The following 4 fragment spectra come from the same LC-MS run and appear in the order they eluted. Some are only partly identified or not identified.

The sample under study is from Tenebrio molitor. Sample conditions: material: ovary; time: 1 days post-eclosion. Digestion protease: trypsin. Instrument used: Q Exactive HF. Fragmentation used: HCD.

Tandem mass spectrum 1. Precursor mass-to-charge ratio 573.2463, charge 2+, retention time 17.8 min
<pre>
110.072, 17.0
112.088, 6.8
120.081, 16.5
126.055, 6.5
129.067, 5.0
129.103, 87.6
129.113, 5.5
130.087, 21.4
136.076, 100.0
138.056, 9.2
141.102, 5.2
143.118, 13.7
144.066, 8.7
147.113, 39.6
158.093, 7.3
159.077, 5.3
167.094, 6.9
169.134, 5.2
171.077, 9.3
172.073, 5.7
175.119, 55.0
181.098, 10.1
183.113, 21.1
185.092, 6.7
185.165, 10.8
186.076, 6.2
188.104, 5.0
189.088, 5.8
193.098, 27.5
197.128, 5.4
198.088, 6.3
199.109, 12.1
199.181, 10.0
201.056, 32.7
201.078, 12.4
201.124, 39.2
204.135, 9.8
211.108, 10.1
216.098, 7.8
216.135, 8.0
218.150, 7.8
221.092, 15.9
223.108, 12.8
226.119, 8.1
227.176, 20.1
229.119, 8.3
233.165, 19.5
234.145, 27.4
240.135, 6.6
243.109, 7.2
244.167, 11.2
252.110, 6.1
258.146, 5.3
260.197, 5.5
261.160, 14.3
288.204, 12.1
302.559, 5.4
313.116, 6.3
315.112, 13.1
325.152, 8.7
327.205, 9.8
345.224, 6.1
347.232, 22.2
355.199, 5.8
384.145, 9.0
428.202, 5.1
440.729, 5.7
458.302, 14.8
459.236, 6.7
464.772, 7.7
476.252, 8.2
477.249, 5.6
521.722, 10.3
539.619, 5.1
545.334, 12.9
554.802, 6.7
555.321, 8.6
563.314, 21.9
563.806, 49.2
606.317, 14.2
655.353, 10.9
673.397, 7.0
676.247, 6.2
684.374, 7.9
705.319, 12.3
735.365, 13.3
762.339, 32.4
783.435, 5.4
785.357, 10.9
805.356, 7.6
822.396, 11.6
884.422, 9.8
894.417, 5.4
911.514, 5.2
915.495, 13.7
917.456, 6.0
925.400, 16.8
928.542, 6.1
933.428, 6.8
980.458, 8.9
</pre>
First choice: GYYGNDEATR (favoured, 75%)
Fragment assignments: 112.088 -> imm R-NH3; 129.113 -> imm R; 136.076 -> imm Y; 158.093 -> y1-NH3; 175.119 -> y1; 193.098 -> a2; 221.092 -> b2; 476.252 -> y4; 705.319 -> y6; 762.339 -> y7; 925.400 -> y8

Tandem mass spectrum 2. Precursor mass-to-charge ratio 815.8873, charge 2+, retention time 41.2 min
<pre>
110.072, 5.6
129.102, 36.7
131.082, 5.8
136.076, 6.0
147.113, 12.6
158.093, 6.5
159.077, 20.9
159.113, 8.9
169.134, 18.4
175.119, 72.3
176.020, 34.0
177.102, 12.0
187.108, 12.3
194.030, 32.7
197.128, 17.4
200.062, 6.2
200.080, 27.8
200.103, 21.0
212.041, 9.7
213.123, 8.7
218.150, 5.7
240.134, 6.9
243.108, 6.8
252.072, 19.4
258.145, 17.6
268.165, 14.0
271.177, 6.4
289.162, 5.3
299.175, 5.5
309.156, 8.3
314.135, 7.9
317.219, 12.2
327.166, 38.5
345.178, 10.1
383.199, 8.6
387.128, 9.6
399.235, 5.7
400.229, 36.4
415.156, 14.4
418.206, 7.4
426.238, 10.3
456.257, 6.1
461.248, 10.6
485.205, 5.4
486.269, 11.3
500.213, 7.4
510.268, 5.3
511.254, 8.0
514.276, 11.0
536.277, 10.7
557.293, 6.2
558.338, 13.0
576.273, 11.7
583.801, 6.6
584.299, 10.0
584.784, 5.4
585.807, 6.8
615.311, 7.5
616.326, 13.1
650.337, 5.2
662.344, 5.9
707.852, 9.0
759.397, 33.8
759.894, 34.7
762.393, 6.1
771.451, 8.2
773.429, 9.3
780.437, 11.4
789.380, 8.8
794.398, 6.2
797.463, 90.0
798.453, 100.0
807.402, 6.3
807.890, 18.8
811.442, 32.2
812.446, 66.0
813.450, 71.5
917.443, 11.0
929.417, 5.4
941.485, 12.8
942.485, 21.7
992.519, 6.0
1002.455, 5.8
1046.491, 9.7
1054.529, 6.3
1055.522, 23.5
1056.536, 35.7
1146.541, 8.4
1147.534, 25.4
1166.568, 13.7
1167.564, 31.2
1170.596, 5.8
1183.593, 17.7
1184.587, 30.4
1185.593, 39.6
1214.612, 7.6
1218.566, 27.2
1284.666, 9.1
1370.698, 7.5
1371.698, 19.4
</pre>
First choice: TDPVATEQNVDNATR (probable, 90%)
Fragment assignments: 158.093 -> y1-NH3; 175.119 -> y1; 314.135 -> b3; 461.248 -> y4; 576.273 -> y5; 707.852 -> y13 2+; 789.380 -> y7; 917.443 -> y8; 1046.491 -> y9; 1147.534 -> y10; 1218.566 -> y11

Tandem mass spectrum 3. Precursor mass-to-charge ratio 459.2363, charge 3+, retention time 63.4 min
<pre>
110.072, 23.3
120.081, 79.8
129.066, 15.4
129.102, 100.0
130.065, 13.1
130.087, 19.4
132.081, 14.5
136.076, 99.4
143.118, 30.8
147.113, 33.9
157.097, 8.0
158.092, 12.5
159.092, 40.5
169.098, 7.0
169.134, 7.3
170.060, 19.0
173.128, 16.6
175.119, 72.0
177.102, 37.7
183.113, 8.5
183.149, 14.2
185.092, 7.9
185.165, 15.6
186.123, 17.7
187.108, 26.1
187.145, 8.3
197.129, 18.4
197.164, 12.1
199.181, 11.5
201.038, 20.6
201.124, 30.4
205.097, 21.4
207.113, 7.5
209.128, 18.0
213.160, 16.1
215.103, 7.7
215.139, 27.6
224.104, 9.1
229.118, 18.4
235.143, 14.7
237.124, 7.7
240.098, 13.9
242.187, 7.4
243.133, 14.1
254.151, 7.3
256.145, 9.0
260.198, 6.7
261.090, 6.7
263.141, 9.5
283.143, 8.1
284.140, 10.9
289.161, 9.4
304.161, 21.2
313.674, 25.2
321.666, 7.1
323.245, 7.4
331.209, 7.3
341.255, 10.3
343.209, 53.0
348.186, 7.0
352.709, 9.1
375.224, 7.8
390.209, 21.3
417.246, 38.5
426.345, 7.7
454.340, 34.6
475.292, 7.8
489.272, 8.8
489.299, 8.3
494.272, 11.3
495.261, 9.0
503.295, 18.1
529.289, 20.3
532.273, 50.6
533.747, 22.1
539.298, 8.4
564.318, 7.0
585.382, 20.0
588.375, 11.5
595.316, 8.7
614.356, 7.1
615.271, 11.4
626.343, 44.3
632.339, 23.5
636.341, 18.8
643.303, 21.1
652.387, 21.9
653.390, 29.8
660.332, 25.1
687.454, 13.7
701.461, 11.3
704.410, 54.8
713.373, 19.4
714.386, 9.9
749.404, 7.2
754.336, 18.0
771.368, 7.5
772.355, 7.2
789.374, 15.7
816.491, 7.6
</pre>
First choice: WSLNDKELTGGR (probable, 85%)
Fragment assignments: 158.092 -> y1-NH3; 159.092 -> imm W; 175.119 -> y1; 289.161 -> y3; 390.209 -> y4; 495.261 -> y9 2+; 503.295 -> y5; 595.316 -> y11 2+; 632.339 -> y6
Apparently also in the isolation window: KLVLMEQDLER, 3+, precursor 458.59. Ions: 242.187 -> b2; 304.161 -> y2; 341.255 -> b3; 417.246 -> y3; 454.340 -> b4; 532.273 -> y4; 585.382 -> b5; 660.332 -> y5; 789.374 -> y6

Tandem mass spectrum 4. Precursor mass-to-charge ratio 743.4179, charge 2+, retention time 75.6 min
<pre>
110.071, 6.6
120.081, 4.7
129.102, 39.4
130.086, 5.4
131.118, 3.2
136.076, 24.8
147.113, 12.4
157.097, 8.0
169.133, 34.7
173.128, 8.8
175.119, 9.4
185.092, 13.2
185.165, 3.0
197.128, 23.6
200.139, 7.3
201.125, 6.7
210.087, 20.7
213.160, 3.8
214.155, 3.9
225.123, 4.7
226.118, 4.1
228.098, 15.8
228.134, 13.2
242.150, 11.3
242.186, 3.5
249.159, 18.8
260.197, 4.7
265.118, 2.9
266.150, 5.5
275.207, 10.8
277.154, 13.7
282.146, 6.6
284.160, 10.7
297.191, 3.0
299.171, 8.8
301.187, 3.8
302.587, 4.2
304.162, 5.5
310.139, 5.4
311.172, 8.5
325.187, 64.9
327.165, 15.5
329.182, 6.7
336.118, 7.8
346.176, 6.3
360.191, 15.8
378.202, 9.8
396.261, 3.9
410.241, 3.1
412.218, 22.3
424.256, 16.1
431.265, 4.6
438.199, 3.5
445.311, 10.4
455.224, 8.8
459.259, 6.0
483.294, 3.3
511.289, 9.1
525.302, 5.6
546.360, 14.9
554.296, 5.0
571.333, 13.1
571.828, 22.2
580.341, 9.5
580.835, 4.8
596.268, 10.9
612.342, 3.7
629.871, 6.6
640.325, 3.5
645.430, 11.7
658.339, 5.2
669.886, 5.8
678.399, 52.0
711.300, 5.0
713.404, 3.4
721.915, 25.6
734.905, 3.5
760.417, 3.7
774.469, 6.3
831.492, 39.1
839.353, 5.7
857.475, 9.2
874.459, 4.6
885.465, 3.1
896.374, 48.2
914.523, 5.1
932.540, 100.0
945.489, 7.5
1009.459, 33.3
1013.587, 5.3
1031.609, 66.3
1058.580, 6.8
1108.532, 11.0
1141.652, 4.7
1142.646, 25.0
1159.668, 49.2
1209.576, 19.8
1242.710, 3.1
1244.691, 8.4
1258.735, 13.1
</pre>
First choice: IQSVLANGSNLIEK (favoured, 75%)
Fragment assignments: 129.102 -> y1-H2O; 130.086 -> y1-NH3; 147.113 -> y1; 214.155 -> a2; 225.123 -> b2-NH3; 242.150 -> b2; 301.187 -> a3; 311.172 -> b3-H2O; 329.182 -> b3; 410.241 -> b4-H2O; 734.905 -> precursor-NH3 2+; 760.417 -> y7; 874.459 -> y8; 945.489 -> y9; 1058.580 -> y10; 1244.691 -> y12